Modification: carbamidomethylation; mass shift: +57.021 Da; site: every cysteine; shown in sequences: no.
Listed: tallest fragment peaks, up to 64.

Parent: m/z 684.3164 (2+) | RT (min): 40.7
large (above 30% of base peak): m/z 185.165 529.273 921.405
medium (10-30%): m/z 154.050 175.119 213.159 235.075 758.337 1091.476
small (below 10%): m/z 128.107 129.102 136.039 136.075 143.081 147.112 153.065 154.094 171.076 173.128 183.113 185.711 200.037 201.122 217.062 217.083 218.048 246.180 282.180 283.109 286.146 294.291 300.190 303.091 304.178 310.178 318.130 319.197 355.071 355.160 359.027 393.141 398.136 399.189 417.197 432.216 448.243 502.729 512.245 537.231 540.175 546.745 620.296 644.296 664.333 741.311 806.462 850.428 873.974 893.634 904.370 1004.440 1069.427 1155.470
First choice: VLSM[Oxidation]YNDPEQR - 0.99
Modified residues: oxidation on M4; Bonds covered: 8 of 10; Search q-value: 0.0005; Stretches of unproven order: V1-L2, E9-Q10
Interpreted peaks:
y1+	175.119
y3+	432.216
y4+	529.273
y5+	644.296
y6+	758.337
y7+	921.405
y9+	1155.470
b2+	213.159
b3+	300.190
y2-NH3+	286.146
y4-NH3+	512.245
y6-NH3+	741.311
y7-NH3+	904.370
y8-CH4SO+	1004.440
y9-CH4SO+	1091.476
b3-H2O+	282.180
a2+	185.165
int LS-CO	173.128
int LS-H2O	183.113
int LS	201.122
int SM[Oxidation]-H2O	217.062
int SM[Oxidation]	235.075
int PEQ	355.160
int YND	393.141
int SM[Oxidation]Y	398.136
int M[Oxidation]YND	540.175
Y immonium	136.075

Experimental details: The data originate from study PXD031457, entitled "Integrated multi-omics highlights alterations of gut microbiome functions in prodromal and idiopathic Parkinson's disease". Fecal proteins reduced (DTT), alkylated (iodoacetamide), SP3 bead clean-up, trypsin digestion, two peptide elution fractions; nanoLC on Acclaim PepMap C18 coupled via TriVersa NanoMate to Q Exactive HF, full MS 350-1550 m/z at 120,000 resolution, label-free. Sample conditions: organism: human gut metagenome; material: feces; clinical group: idiopathic REM sleep behaviour disorder. Digested with trypsin. Source instrument: Q Exactive HF.